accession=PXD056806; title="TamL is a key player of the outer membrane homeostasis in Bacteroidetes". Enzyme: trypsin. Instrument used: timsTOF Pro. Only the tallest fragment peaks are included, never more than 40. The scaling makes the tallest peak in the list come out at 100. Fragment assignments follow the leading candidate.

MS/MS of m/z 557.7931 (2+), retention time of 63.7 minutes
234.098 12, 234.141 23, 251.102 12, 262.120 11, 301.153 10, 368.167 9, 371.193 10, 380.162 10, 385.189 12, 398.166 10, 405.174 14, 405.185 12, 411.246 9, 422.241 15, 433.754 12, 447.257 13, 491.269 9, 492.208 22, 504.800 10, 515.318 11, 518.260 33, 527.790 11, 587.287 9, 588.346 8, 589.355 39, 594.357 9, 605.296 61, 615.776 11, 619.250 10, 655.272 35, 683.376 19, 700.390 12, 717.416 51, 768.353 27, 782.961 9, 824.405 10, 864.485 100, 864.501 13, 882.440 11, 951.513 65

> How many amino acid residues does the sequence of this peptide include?
It contains 9 residues.

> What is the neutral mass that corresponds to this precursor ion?
1113.572 Da [(m/z − 1.00728) × 2].

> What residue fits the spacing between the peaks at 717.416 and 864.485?
Observed difference: 147.069. Matching residue: phenylalanine (F). Residue mass: 147.068.

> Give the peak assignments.
mz,ion
234.141,y2+
251.102,b2+
371.193,internal QEL
380.162,b3-H2O+
398.166,b3+
405.174,internal FQE
492.208,internal SFQE
518.260,internal FQEL
589.355,y5+
655.272,b5+
700.390,y6-NH3+
717.416,y6+
768.353,b6+
864.485,y7+
951.513,y8+

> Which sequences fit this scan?
1. YSFQELIKS	confident

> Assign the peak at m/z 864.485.
Ion y7+ is the peak at m/z 864.485: the last 7 residues (FQELIKS), charge 1+.

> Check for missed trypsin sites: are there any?
Missed sites: 1, after K8.

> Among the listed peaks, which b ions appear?
b2, b3, b5 and b6.

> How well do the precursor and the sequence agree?
A theoretical m/z of 557.7926 puts the error at +0.9 ppm.